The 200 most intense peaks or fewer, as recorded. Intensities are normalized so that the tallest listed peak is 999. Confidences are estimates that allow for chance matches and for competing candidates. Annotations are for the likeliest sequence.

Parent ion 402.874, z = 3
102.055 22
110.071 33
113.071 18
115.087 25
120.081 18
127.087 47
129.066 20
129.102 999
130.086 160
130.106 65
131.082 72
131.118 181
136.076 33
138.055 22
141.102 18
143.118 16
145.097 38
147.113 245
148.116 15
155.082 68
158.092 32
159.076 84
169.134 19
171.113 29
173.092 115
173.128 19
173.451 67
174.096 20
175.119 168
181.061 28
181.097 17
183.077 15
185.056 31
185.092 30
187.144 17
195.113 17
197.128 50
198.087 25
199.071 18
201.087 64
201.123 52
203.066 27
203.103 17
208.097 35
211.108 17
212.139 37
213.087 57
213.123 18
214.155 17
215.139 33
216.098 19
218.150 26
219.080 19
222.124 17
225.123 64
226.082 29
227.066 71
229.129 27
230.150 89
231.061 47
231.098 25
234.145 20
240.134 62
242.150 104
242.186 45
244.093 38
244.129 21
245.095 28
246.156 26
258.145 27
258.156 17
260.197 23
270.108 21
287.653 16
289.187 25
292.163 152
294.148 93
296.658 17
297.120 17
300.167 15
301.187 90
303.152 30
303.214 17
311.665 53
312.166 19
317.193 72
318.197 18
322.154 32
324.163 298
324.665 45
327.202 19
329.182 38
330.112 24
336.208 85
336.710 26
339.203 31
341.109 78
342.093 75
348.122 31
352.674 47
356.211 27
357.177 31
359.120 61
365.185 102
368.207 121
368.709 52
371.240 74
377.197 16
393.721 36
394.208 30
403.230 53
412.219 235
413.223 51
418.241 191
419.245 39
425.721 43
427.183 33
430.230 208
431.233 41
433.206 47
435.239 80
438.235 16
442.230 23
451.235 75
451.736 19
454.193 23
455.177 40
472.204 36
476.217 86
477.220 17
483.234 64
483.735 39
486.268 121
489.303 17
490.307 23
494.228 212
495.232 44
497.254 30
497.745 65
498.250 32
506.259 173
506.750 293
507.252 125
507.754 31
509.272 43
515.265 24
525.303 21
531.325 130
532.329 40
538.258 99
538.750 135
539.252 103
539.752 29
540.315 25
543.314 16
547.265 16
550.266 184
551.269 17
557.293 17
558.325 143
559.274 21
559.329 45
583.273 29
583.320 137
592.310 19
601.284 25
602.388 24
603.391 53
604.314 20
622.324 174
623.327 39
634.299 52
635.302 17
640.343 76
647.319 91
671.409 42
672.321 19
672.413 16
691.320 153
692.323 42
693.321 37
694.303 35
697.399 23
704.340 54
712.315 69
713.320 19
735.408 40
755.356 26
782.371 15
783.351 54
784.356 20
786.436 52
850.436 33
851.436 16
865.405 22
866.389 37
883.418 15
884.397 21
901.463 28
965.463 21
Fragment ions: 102.055 immonium E, 129.102 y1-H2O, 130.086 y1-NH3, 130.106 y1-H2O 13C, 147.113 y1, 148.116 y1 13C, 214.155 a2, 225.123 b2-NH3, 230.150 y2-CH4SO, 242.150 b2, 294.148 y2, 301.187 y3-CH4SO, 303.152 y5-NH3 2+, 311.665 y5 2+, 312.166 y5 2+ 13C, 329.182 a3, 330.112 int. EAM(+15.99)-H2O, 336.208 y6-CH4SO 2+, 336.710 y6-CH4SO 2+ 13C, 348.122 int. EAM(+15.99), 357.177 b3, 359.120 int. QDD, 365.185 y3, 368.207 y6 2+, 368.709 y6 2+ 13C, 393.721 y7-CH4SO 2+, 425.721 y7 2+, 430.230 y4-CH4SO, 431.233 y4-CH4SO 13C, 451.235 y8-CH4SO 2+, 451.736 y8-CH4SO 2+ 13C, 454.193 b4-H2O, 455.177 b4-NH3, 472.204 b4, 476.217 y4-H2O, 477.220 y4-H2O 13C, 483.234 y8 2+, 483.735 y8 2+ 13C, 494.228 y4, 495.232 y4 13C, 515.265 y9-CH4SO 2+, 538.258 y9-H2O 2+, 538.750 y9-NH3 2+, 539.252 y9-NH3 2+ 13C, 539.752 y9-NH3 2+ 13C2, 547.265 y9 2+, 558.325 y5-CH4SO, 559.329 y5-CH4SO 13C, 604.314 y5-H2O, 622.324 y5, 623.327 y5 13C, 671.409 y6-CH4SO, 672.413 y6-CH4SO 13C, 735.408 y6, 786.436 y7-CH4SO, 850.436 y7, 851.436 y7 13C, 901.463 y8-CH4SO, 965.463 y8
Peptide call: LQDDLKEAM(+15.99)K 0.99
Modifications: oxidation on M9
Molecular formula: C50H87N13O19S
Calculated mass: 1205.5962 Da
Matched intensity: 41%
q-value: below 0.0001
From protein: YqeY-like protein (SMUL_1485, A0AA86DZG1)
Taxon: Sulfurospirillum multivorans

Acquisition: Organisms in this study: Sulfurospirillum multivorans and Sulfurospirillum cavolei NBRC 109482. Conditions of this sample: material: cells; extract: crude extract, short SDS gel cleanup. The proteins underwent trypsin digestion. Instrument used: Orbitrap Fusion. Fragmentation used: HCD.